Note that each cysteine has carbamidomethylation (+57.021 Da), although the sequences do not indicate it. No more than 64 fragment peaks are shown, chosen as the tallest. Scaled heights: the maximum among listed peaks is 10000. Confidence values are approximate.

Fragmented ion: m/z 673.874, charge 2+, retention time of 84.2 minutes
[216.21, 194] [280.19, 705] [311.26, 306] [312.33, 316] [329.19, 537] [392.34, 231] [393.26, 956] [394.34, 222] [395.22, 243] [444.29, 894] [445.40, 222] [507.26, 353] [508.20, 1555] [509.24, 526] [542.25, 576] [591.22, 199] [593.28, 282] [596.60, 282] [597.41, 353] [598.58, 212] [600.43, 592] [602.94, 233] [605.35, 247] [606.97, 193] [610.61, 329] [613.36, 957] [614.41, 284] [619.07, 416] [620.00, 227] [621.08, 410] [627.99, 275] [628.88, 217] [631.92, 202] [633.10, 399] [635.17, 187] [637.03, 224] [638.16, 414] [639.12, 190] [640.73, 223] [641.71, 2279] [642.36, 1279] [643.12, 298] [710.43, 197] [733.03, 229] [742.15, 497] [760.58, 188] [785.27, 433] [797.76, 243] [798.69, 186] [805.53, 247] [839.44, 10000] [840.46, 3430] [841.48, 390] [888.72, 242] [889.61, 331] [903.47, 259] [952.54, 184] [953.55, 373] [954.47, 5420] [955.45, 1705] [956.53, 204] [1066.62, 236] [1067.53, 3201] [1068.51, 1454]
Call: M(+15.99)K(+4.03)IDPEAFITR(+6.02) (firm, 99%)
Mods: oxidation on M1, a SILAC label on K2 and a heavy SILAC label on R11
Molecular formula: C53[13C]6H93[2H]4N15O18S
Monoisotopic mass: 1345.7309 Da
Bonds covered: 8 of 10
Protein match: Stalled ribosome sensor GCN1 (GCN1, Q92616)
Position in protein: 694-704
Peaks accounted for: 839.44 [y7], 954.47 [y8], 840.46 [y7 isotope], 1067.53 [y9], 955.45 [y8 isotope], 508.20 [b4], 1068.51 [y9 isotope], 613.36 [y5], 393.26 [b3], 280.19 [b2], 600.43 [y10++], 542.25 [y4], 509.24 [b4 isotope], 614.41 [y5 isotope], 605.35 [b5], 805.53 [b7], 395.22 [y3], 394.34 [b3 isotope], 952.54 [b8]

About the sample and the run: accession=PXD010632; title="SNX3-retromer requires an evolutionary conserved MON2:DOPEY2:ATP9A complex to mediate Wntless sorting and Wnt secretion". Species: Homo sapiens. Recorded for this sample: strain: RPE-1; material: cell lysate; extract: GFP nanotrap immunoprecipitation; silac channels: GFP (light), GFP-SNX3 (medium), GFP-SNX12 (heavy). Peptides were generated by digestion with trypsin. Tandem mass spectra were obtained on LTQ Orbitrap Velos by means of CID fragmentation. Low-resolution MS/MS; allow 0.5 m/z on fragment masses.